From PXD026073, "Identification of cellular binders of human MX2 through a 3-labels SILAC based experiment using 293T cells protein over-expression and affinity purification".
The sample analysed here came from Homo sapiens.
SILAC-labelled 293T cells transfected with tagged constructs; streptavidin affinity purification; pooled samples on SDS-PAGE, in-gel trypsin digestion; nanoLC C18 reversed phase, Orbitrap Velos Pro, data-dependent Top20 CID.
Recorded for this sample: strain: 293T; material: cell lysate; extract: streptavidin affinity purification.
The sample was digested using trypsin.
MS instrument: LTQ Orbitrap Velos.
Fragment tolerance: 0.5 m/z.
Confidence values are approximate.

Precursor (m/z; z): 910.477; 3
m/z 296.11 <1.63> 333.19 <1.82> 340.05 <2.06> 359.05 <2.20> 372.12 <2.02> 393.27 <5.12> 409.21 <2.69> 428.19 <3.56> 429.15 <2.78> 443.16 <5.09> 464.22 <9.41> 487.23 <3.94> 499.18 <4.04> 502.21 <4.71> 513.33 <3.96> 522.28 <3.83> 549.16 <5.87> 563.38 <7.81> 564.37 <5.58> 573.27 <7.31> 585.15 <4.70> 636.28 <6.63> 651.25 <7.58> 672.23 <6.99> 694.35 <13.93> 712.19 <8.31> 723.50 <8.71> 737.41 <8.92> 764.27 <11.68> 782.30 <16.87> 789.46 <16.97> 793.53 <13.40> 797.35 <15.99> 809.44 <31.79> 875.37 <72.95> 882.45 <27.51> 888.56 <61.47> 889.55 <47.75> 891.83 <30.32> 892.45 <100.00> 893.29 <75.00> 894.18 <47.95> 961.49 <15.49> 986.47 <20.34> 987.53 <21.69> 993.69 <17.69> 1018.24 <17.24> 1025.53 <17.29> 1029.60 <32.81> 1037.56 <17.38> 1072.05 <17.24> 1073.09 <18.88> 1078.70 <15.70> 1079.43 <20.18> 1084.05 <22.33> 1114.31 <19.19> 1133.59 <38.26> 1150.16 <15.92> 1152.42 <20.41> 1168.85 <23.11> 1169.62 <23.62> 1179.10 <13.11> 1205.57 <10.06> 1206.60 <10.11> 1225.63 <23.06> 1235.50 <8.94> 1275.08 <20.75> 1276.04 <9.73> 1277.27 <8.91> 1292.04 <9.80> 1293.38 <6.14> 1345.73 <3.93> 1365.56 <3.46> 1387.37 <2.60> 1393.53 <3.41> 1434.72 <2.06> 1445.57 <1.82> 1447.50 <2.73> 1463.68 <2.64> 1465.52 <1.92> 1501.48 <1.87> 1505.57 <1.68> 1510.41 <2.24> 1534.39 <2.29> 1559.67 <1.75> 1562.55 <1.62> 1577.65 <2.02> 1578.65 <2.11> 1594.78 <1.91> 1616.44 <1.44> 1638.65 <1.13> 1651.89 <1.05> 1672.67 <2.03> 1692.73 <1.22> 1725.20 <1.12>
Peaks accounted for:
mz,ion
1133.59,b22^2+
1029.60,y19^2+
809.44,y7
1168.85,b23^2+
1225.63,b24^2+
1084.05,b21^2+
1275.08,b25^2+
1152.42,y10
1079.43,y20^2+
1037.56,y9
789.46,b16^2+
1150.16,y22^2+
694.35,y6
464.22,y4
737.41,y13^2+
563.38,y5
573.27,b6
672.23,b7
393.27,y3
502.21,b5
1393.53,b14
1578.65,b16 isotope
1577.65,b16
1692.73,b17
Top hit: DDEAAAVALSSLIHALDDLDMVAIVR[+6.0201] (99%)
Modifications: a heavy SILAC label on R26
Calculated monoisotopic mass: 2728.4049 Da
Intensity explained: 28%
Species: Homo sapiens
Precursor neutral mass: 2728.409 Da
Residues the ladder does not order: D1-A4, A8-I13, A15-L16, D18-L19